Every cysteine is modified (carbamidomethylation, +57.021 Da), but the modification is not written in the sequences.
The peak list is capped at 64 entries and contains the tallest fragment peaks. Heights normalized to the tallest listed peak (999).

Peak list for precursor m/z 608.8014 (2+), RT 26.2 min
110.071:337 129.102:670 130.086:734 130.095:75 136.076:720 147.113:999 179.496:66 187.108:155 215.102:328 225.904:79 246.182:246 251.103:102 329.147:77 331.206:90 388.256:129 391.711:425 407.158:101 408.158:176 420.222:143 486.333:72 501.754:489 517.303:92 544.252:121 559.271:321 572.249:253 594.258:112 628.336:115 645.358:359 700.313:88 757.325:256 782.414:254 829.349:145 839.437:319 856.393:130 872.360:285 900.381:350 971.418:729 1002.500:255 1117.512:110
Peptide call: VDYGHQEAAVK
Reliability: 99%
Formula: C53H81N15O18
Calculated monoisotopic mass: 1215.5884 Da
Precursor error: -0.1 ppm
Share of listed intensity explained: 84%
Bond coverage: 10 of 10
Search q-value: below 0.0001
Species: Solanum lycopersicum
Observed mass: 1215.588 Da
Annotation:
- y1, 147.113
- y1-NH3, 130.086
- b9, 971.418
- Imm-Y, 136.076
- y1-H2O, 129.102
- y9 2+, 501.754
- y7 2+, 391.711
- y6, 645.358
- b8, 900.381
- Imm-H, 110.071
- b2, 215.102
- y10 2+, 559.271
- y8, 839.437
- y9, 1002.500
- y7, 782.414
- b5, 572.249
- y2, 246.182
- a2, 187.108
- b7, 829.349
- y8 2+, 420.222
- y4, 388.256
- a5, 544.252
- y6-NH3, 628.336
- y5, 517.303
- b6, 700.313
- QEA internal, 329.147

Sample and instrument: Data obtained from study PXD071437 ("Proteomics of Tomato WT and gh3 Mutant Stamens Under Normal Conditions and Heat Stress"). The sample under study is from Solanum lycopersicum. Experimental condition: strain: Micro-Tom; material: stamens from 10 mm floral buds. Digestion was done with trypsin. Which instrument? Q Exactive.